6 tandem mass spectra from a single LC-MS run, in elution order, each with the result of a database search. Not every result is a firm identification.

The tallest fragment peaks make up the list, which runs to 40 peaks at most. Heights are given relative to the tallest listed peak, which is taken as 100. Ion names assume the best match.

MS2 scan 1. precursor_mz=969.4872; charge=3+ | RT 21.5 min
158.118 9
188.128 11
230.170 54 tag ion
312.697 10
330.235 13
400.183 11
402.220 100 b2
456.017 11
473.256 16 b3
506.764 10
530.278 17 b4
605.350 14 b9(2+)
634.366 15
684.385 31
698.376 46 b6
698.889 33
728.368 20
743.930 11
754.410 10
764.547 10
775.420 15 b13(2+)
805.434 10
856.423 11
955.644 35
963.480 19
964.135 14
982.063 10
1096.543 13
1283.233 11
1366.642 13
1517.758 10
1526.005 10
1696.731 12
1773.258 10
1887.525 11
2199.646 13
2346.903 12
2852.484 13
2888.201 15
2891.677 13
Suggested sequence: [+229.1629]-GDAGPAGPK[+229.1629]GEPGSPGEN[+0.9840]GAPGQMGPR via the M+2 peak
Chance of being right: 0.50
Other possibilities: [+229.1629]-GDAGPAGPK[+229.1629]GEPGSPGENGAPGQ[+0.9840]MGPR via the M+2 peak (confidence 0.05); none of these (confidence 0.45)
Measured neutral mass: 2905.440 Da (M+2 peak)

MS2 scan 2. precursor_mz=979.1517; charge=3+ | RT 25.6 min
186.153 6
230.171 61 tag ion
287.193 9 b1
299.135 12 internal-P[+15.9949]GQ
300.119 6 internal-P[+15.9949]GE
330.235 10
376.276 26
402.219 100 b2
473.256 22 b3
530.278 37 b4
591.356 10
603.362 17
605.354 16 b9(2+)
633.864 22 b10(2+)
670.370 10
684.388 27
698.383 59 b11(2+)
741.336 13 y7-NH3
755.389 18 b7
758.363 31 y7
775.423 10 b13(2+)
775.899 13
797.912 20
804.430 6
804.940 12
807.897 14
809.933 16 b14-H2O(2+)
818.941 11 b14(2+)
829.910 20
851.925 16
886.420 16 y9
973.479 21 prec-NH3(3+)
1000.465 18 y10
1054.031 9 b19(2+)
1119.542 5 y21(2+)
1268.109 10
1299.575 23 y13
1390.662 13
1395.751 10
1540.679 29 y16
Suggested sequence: [+229.1629]-GDAGPAGPK[+229.1629]GEPGSP[+15.9949]GENGAP[+15.9949]GQMGPR
Chance of being right: 0.40
Other possibilities: [+229.1629]-GDAGPAGPK[+229.1629]GEPGSP[+15.9949]GENGAPGQM[+15.9949]GPR (confidence 0.30); none of these (confidence 0.30)
The doubt is over which residue is modified.
Measured neutral mass: 2934.433 Da

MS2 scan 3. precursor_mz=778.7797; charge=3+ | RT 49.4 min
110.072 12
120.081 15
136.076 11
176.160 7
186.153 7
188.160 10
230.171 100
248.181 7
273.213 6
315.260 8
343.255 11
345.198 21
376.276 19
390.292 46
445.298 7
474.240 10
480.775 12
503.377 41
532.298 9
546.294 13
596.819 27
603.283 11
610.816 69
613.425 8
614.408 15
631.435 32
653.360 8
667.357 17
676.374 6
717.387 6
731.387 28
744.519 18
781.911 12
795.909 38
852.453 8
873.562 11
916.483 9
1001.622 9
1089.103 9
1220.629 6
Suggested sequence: not identified
Measured neutral mass: 2333.317 Da

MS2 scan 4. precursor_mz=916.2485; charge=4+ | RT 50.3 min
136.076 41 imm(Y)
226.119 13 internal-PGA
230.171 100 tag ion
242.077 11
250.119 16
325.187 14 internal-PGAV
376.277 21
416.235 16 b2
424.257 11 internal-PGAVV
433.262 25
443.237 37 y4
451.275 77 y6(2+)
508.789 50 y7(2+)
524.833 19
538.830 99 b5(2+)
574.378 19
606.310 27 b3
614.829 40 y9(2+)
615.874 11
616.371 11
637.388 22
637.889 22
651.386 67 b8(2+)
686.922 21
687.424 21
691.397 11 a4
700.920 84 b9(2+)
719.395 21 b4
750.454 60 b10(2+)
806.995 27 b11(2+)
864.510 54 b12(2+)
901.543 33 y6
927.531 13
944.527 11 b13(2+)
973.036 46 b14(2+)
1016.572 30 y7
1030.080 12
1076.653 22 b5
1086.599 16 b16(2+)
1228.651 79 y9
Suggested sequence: [+229.1629]-GEW[+3.9949]IK[+229.1629]PGAVVIDC[+57.0215]GINYVPDDTK[+229.1629]PNGR
Chance of being right: 0.90
Share of listed intensity explained: 82%
Cleavages seen: 16 of 26
Protein match: C-1-tetrahydrofolate synthase, cytoplasmic (Mthfd1, Q922D8)
Measured neutral mass: 3660.965 Da

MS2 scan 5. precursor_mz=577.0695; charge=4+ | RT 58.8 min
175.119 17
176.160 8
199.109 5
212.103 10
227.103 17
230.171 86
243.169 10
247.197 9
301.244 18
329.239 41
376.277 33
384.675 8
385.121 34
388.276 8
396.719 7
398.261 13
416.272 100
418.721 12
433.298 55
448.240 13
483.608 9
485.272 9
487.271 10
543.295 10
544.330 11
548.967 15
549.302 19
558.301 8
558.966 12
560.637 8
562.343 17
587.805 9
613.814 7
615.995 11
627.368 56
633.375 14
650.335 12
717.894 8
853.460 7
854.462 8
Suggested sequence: not identified
Measured neutral mass: 2304.249 Da

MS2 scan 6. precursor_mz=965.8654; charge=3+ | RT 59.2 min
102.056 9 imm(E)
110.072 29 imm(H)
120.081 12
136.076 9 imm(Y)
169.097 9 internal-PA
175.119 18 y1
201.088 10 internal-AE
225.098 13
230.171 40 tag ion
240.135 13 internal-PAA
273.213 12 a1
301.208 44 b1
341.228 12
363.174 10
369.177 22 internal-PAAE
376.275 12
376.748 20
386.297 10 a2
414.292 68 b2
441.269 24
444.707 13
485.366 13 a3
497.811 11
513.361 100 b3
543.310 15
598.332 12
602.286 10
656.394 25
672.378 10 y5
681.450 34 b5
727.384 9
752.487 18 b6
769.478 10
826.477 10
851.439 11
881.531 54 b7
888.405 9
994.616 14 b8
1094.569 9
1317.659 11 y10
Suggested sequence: [+229.1629]-ALVPAAELLDSGVISH[+15.9949]ELYQQLQR
Chance of being right: 0.25
Other possibilities: none of these (confidence 0.75)
Measured neutral mass: 2894.574 Da

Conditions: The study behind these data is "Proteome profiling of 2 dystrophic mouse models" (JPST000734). This one is from Mus musculus. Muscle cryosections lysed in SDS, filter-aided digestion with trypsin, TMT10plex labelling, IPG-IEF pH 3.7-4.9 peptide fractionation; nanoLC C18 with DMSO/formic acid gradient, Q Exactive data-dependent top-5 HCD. Conditions of this sample: strain: C57BL/6 background; material: tibialis anterior muscle; health: mixed: healthy and Duchenne muscular dystrophy models; time: 16 weeks of age; multiplexed genotypes: wild type, mdx, mdx52 (3 mice each); fraction: IEF fraction 56. Proteins were subjected to digestion with trypsin. Mass spectrometer Q Exactive, fragmentation HCD.